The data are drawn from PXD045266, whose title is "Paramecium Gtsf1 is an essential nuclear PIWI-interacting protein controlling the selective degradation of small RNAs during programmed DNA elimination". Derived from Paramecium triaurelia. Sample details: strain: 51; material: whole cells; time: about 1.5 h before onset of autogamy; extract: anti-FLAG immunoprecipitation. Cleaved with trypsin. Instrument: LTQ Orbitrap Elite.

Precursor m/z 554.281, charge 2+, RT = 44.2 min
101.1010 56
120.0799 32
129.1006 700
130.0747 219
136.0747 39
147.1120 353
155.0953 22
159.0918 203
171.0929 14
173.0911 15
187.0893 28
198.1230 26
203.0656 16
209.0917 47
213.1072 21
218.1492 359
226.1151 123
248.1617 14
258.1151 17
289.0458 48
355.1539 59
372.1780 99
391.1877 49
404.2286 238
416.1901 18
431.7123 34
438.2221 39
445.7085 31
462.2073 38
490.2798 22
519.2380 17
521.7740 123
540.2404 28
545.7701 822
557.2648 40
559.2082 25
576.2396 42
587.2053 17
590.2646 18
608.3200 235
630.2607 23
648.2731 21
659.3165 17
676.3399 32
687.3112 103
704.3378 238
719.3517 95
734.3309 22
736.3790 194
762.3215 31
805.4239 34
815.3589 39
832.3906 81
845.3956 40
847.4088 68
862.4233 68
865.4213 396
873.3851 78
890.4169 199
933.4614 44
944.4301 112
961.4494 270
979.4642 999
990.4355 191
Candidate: KNEQGFWAK [99%]
Mods: none
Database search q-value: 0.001
Fragment annotation:
147.11	y1
218.15	y2
404.23	y3
608.32	y5
736.38	y6
865.42	y7
979.46	y8
557.26	b5
704.34	b6
890.42	b7
445.71	b7++
961.45	b8
129.10	y1-H2O
719.35	y6-NH3
847.41	y7-H2O
226.12	b2-NH3
540.24	b5-NH3
687.31	b6-NH3
873.39	b7-NH3
944.43	b8-NH3
676.34	a6
862.42	a7
933.46	a8
545.77	prec-NH3++
519.24	internal QGFW
120.08	imm. F
159.09	imm. W